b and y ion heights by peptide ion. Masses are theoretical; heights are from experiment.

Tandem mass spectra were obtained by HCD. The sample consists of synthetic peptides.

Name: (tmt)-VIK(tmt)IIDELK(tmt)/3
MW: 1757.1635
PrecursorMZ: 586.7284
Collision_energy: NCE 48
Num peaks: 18
329.239 100 b1
376.276 66 y1
400.294 57 b3++
442.323 47 b2
456.836 21 b4++
489.360 32 y2
513.378 5 b5++
570.891 49 b6++
618.402 41 y3
635.413 12 b7++
658.931 5 y7++
715.473 5 y8++
733.429 25 y4
799.581 9 b3
846.513 17 y5
959.597 10 y6
1140.776 4 b6
1269.818 2 b7

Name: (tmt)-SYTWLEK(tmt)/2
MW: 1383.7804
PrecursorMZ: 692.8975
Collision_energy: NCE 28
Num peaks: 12
317.202 56 b1
376.276 100 y1
480.266 55 b2
505.318 54 y2
581.313 63 b3
618.402 59 y3
767.393 43 b4
804.482 56 y4
880.477 37 b5
905.529 45 y5
1009.519 48 b6
1068.593 31 y6

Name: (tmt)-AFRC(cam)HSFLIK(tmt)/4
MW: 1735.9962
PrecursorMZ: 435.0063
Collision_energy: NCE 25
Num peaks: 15
245.184 6 y2++
301.160 2 b5+++
301.726 1 y3++
330.171 11 b6+++
376.276 100 y1
379.194 13 b7+++
416.888 6 b8+++
451.237 13 b5++
489.360 73 y2
494.753 39 b6++
568.287 94 b7++
602.444 18 y3
604.377 1 b3
624.829 72 b8++
749.512 1 y4

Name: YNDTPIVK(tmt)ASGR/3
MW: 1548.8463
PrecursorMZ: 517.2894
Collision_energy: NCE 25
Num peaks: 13
175.119 5 y1
278.114 13 b2
374.237 4 y5++
390.210 2 y4
393.140 7 b3
423.772 7 y6++
480.314 4 y7++
494.188 8 b4
528.840 100 y8++
579.364 20 y9++
636.877 52 y10++
688.375 2 b11++
693.899 24 y11++

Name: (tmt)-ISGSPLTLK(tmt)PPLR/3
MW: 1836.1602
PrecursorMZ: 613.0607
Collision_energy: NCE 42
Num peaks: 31
175.119 85 y1
241.658 1 y4++
288.203 4 y2
343.254 46 b1
385.256 12 y3
420.287 7 y5++
430.286 18 b2
476.829 8 y6++
482.309 100 y4
487.308 24 b3
527.353 8 y7++
574.340 87 b4
583.895 1 y8++
632.421 23 y9++
675.937 4 y10++
678.437 34 b9++
704.448 5 y11++
726.963 2 b10++
747.964 18 y12++
784.477 13 b6
832.032 6 b12++
839.566 12 y5
885.524 12 b7
952.651 12 y6
998.608 5 b8
1053.698 14 y7
1166.782 4 y8
1263.835 12 y9
1350.867 1 y10
1407.889 2 y11
1494.921 4 y12

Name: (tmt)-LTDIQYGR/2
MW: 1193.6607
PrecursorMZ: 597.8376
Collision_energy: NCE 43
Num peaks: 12
175.119 30 y1
232.140 8 y2
343.254 19 b1
395.204 10 y3
444.302 7 b2
523.262 6 y4
559.329 100 b3
636.346 57 y5
672.413 22 b4
751.373 5 y6
800.472 14 b5
852.421 10 y7

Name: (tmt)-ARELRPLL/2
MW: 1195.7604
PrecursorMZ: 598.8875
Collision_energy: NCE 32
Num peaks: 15
132.102 4 y1
245.186 3 y2
301.207 3 b1
342.239 16 y3
428.272 100 b5++
457.308 14 b2
476.798 8 b6++
498.340 10 y4
533.340 45 b7++
586.351 45 b3
611.424 57 y5
699.435 5 b4
740.466 7 y6
855.536 9 b5
896.568 4 y7

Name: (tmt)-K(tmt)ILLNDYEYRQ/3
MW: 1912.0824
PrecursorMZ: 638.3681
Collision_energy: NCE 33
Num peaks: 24
147.076 8 y1
294.218 20 b1++
303.178 2 y2
350.760 32 b2++
407.302 60 b3++
463.844 31 b4++
466.241 46 y3
520.865 18 b5++
578.379 100 b6++
587.428 4 b1
659.910 22 b7++
700.512 2 b2
724.432 70 b8++
758.347 32 y5
805.963 8 b9++
813.596 2 b3
873.374 6 y6
884.014 1 b10++
926.680 2 b4
987.417 14 y7
1100.501 11 y8
1155.750 1 b6
1213.585 5 y9
1326.669 3 y10

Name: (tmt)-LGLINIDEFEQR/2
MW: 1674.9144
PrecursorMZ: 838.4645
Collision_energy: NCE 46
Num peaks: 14
175.119 83 y1
303.178 88 y2
343.254 46 b1
400.276 100 b2
513.360 96 b3
579.289 28 y4
626.444 45 b4
708.331 55 y5
740.487 61 b5
823.358 7 y6
853.571 7 b6
968.598 19 b7
1050.485 7 y8
1333.675 7 y11